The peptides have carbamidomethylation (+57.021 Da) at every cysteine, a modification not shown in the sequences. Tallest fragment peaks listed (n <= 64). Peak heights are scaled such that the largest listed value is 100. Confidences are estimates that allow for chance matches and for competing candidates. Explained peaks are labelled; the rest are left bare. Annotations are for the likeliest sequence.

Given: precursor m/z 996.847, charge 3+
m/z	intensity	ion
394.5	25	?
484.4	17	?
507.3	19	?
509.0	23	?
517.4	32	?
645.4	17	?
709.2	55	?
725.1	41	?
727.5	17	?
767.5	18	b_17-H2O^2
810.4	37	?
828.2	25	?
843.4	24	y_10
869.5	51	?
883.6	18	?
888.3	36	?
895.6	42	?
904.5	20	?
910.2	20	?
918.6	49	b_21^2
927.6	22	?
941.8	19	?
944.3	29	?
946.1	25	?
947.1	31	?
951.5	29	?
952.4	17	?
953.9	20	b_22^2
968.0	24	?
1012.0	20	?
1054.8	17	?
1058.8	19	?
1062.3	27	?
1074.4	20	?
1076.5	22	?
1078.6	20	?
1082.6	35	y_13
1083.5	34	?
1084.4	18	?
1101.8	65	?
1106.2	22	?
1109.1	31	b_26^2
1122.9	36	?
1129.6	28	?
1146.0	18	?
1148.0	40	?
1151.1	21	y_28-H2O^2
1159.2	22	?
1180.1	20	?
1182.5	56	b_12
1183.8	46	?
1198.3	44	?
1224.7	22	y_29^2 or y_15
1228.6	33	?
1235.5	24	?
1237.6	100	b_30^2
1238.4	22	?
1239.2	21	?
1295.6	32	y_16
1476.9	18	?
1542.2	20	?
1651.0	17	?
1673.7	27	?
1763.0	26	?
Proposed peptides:
1. LIAAGN(deam)EKLATVPSGGAAAAAAPAAAGGAAPAAEE, 0.75
Neutral mass: 2987.519 Da

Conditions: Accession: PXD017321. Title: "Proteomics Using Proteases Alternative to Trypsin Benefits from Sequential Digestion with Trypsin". Material from Schizosaccharomyces pombe OY26 was analysed. Peptides were fragmented with CID and the spectra were recorded on LTQ Orbitrap Elite. Fragment m/z values are accurate only to about 0.5.